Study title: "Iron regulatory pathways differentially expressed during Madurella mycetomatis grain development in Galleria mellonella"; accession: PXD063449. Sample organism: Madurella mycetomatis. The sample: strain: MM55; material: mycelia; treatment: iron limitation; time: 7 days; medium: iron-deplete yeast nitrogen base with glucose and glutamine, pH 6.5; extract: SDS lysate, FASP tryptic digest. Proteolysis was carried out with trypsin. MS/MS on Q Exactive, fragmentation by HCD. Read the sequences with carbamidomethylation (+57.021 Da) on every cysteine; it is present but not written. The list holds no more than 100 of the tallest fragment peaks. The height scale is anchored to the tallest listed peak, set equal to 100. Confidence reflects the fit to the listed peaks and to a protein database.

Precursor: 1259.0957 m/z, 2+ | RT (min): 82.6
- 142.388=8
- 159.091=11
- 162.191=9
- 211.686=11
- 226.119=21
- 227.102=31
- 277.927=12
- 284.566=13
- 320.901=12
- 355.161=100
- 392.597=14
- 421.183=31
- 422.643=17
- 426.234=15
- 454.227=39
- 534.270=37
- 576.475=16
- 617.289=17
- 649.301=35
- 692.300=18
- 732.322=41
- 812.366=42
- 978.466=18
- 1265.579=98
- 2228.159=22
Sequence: FGFNPEQSFVVPQEVYDLCNK, 0.90
Mass error: +3.4 ppm | Share of listed intensity explained: 67% | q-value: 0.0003 | Precursor neutral mass: 2516.177 Da | Residues whose order the peaks leave open: F1-E6, Q7-V11, P12-V15, C19-K21
What each peak is: 355.161 -> PEQ internal | 421.183 -> y3 | 454.227 -> VPQE internal | 534.270 -> y4 | 617.289 -> PQEVY internal | 649.301 -> y5 | 692.300 -> b6 | 732.322 -> PQEVYD internal | 812.366 -> y6 | 1265.579 -> y10